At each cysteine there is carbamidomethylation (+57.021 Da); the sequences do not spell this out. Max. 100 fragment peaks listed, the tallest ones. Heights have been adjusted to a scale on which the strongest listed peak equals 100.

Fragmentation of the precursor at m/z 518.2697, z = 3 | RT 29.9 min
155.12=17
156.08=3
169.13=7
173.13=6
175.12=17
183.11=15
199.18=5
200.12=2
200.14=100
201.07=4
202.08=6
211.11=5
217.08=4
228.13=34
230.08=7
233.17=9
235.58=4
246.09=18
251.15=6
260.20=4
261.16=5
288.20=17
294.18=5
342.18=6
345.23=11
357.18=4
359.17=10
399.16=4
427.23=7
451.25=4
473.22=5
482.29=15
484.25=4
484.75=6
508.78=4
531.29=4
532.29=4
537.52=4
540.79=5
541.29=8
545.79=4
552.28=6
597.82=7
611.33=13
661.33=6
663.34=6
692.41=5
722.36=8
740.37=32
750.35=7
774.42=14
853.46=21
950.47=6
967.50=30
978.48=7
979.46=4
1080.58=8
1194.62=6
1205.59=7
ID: NLMNLNIEEHGLR
Confidence in the match: very strong
Modified residues: none
Monoisotopic mass: 1551.7828 Da
Mass error: +2.9 ppm
Share of listed intensity explained: 66%
Order not shown by the fragments: N1-L2
Peak annotations:
y(1) 175.12
a(2) 200.14
b(2)-NH3 211.11
b(2) 228.13
int. MN 246.09
y(2) 288.20
int. NLN 342.18
y(3) 345.23
int. NIE 357.18
b(3) 359.17
y(7)++ 427.23
b(4) 473.22
y(4) 482.29
y(8)++ 484.25
y(9)-NH3++ 532.29
y(9)++ 540.79
y(10)++ 597.82
y(5) 611.33
y(11)++ 663.34
y(6)-H2O 722.36
y(6) 740.37
y(7) 853.46
y(8)-NH3 950.47
y(8) 967.50
y(9) 1080.58
y(10) 1194.62

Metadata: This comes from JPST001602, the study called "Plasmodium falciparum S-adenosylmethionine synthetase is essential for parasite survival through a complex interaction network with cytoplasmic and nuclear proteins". Sample conditions: organism: Plasmodium falciparum; strain: NF54; extract: streptavidin pull-down of biotinylated proteins; method: nanoLC-MS/MS Orbitrap Exploris 480 DDA positive mode. Protease for the digest: trypsin. The fragmentation method was HCD.